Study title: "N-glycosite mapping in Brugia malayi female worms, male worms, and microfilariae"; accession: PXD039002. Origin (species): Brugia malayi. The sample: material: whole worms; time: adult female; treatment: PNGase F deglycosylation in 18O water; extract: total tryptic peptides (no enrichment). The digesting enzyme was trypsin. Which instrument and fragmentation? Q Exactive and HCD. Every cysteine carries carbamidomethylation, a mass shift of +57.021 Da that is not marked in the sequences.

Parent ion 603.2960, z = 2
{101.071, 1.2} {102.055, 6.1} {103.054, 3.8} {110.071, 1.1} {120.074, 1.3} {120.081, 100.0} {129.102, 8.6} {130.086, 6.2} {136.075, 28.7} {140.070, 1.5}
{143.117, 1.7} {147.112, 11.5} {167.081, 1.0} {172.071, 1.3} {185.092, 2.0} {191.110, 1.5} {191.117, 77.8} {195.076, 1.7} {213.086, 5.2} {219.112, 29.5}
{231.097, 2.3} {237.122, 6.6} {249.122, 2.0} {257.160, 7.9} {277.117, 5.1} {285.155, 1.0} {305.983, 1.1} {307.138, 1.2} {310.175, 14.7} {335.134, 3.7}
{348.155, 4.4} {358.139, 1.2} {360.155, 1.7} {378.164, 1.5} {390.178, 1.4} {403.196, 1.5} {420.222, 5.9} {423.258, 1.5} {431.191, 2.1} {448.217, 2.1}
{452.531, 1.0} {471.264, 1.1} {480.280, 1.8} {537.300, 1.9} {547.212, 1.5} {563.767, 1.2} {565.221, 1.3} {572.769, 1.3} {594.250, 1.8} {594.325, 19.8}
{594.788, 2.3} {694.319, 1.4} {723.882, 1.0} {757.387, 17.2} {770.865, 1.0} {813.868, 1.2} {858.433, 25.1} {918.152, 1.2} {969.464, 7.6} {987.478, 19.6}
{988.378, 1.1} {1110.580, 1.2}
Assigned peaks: 120.081: immonium F, 191.117: a2, 219.112: b2, 136.075: immonium Y, 858.433: y8, 594.325: y6, 987.478: y9, 757.387: y7, 310.175: y2, 147.112: y1, 129.102: y1-H2O, 969.464: y9-H2O, 130.086: y1-NH3, 102.055: immonium E, 213.086: internal ET-H2O, 277.117: internal FE, 348.155: b3, 335.134: internal YGGG, 231.097: internal ET, 431.191: b4-H2O, 249.122: internal FE-CO, 537.300: y5, 594.250: b5-H2O, 480.280: y4, 360.155: internal FET-H2O, 378.164: internal FET, 423.258: y3, 172.071: internal GGG, 285.155: internal GGGI
Best match: AFETYGGGIYK, confident, 99%
Modifications: none | Monoisotopic mass: 1204.5764 Da | Matched intensity: 87% | Bond coverage: 9 of 10 | Neutral mass: 1204.577 Da | Order taken from the database: A1-F2